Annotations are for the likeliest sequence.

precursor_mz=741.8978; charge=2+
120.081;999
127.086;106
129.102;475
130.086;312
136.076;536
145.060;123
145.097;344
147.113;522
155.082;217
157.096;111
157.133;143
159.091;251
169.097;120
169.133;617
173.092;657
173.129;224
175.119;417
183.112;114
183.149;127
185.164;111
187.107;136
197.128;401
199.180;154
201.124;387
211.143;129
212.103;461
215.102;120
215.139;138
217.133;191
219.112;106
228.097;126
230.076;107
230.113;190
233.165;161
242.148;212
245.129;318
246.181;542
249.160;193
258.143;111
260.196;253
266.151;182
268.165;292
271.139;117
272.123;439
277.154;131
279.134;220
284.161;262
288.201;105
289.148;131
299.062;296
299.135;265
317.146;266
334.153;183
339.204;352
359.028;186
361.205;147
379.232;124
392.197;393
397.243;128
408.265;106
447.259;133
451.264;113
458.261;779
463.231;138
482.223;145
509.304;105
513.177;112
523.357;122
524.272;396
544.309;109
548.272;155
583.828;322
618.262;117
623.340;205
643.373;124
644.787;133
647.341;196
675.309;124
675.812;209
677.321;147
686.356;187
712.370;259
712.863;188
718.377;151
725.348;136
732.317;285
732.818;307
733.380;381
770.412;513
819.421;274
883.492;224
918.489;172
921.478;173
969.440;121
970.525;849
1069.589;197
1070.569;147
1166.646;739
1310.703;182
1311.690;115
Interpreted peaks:
ion	m/z
y(1) +K	147.113
y(2) +V	246.181
y(3) +D	361.205
y(4) +Y	524.272
y(5) +V	623.340
y(6) +F	770.412
y(7) +I	883.492
y(8) +S	970.525
y(9) +V	1069.589
y(10) +P	1166.646
y(10)++	583.828
y(12) +GS	1310.703
b(2) +AT	173.092
b(3) +G	230.113
b(4) +S	317.146
y(1)-H2O	129.102
y(1)-NH3	130.086
y(12)-NH3++	647.341
b(2)-H2O	155.082
b(3)-H2O	212.103
b(4)-H2O	299.135
a(2)	145.097
precursor-NH3++	733.380
int(SPV-H2O)	266.151
int(SPV)	284.161
int(PVSI)	397.243
int(VSIF)	447.259
int(PVSIF)	544.309
immonium F	120.081
immonium Y	136.076
Peptide: ATGSPVSIFVYDVK
Probability: 99%
Modifications: none; Calculated monoisotopic mass: 1481.7766 Da; Mass error: +3.0 ppm; Intensity explained: 44%; Backbone bonds with an ion: 12 of 13; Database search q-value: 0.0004; Protein: N-terminal kinase-like protein (SCYL1, Q96KG9); Taxon: Homo sapiens; Order not shown by the fragments: A1-T2

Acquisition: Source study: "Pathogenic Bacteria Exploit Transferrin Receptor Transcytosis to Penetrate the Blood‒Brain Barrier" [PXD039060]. Species of origin: Homo sapiens. Bacteria cross-linked to magnetic beads infected HBMECs (4 h); cells lysed by needle, bacteria-containing vesicles isolated magnetically, boiled in SDS buffer, SDS-PAGE; LC-MS/MS on Q Exactive HF, Proteome Discoverer. Cleaved with trypsin. Recorded with HCD fragmentation (instrument: Q Exactive HF).